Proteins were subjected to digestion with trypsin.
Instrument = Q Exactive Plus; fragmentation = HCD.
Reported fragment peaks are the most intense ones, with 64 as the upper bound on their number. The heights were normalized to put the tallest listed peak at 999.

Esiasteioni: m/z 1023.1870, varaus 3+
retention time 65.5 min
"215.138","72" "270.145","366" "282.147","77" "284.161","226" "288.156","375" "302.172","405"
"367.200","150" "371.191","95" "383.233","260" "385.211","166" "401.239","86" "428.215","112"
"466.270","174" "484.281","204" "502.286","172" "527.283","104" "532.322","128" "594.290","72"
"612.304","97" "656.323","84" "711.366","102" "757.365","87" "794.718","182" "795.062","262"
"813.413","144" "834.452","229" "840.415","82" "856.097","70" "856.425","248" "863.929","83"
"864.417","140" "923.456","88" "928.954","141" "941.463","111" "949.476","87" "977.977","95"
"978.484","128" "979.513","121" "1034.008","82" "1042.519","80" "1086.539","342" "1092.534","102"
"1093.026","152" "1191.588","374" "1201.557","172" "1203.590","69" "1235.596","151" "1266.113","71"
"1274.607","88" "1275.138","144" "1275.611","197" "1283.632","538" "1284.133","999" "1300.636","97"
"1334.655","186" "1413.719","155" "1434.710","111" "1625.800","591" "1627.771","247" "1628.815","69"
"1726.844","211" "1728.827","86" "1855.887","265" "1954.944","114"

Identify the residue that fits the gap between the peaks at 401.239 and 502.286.
Measured gap 101.047 versus residue mass 101.048: a match to threonine (T).

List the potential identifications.
TVSLTPSPTTQVETPDLVDHDNTSPLFR - very high, 99%

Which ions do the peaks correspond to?
1284.13 y23 2+ iso1, 1625.80 y14, 1283.63 y23 2+, 302.17 internal-SLT, 288.16 b3, 1191.59 y21 2+, 270.15 b3-H2O, 1086.54 y9, 1855.89 y16, 383.23 b4-H2O, 834.45 y7, 284.16 internal-SLT-H2O, 1726.84 y15, 484.28 b5-H2O, 502.29 b5, 1201.56 y10, 1413.72 y12, 1093.03 y19 2+ iso1, 813.41 y14 2+, 978.48 y17 2+ iso1, 532.32 y4, 1954.94 y17, 428.22 internal-PTTQ, 527.28 internal-PTTQV, 1092.53 y19 2+, 612.30 internal-PSPTTQ, 1300.64 y11, 977.98 y17 2+, 1274.61 y23-H2O 2+, 949.48 y8, 401.24 b4, 656.32 internal-PTTQVE, 863.93 y15 2+, 282.15 internal-PSP, 215.14 internal-LT

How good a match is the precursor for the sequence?
m/z calculated: 1023.1788. Resulting error: +8.0 ppm.